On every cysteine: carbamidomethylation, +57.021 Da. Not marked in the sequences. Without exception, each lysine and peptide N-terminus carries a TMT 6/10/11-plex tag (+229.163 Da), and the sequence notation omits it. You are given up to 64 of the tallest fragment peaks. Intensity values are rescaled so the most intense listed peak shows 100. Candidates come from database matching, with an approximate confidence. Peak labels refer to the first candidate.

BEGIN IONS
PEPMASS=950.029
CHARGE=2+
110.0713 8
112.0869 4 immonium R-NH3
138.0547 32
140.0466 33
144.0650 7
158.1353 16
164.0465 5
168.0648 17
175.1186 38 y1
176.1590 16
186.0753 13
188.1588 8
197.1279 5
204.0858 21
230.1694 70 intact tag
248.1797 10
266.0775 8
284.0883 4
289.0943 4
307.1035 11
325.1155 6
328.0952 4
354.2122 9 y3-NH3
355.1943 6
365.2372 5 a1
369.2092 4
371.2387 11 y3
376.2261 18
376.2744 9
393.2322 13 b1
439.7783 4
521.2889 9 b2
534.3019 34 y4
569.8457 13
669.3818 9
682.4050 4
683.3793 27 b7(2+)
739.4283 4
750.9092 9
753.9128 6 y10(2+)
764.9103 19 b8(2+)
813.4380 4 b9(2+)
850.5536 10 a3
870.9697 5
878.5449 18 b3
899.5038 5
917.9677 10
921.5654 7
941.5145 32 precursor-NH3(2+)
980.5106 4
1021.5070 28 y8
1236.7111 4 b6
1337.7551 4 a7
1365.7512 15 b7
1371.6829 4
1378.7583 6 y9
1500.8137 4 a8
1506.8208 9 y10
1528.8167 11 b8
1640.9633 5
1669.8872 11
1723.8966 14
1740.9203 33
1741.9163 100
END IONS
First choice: YQKPFNEYPVR
ID confidence: 99%
Calculated mass: 1898.0456 Da
Backbone bonds with an ion: 8 of 10
Measured neutral mass: 1898.043 Da

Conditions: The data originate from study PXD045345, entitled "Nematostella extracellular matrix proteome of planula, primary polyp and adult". The origin of the sample is Nematostella vectensis. The sample: material: decellularized mesoglea (extracellular matrix). Digestion protease: trypsin. Analysis was carried out on Q Exactive.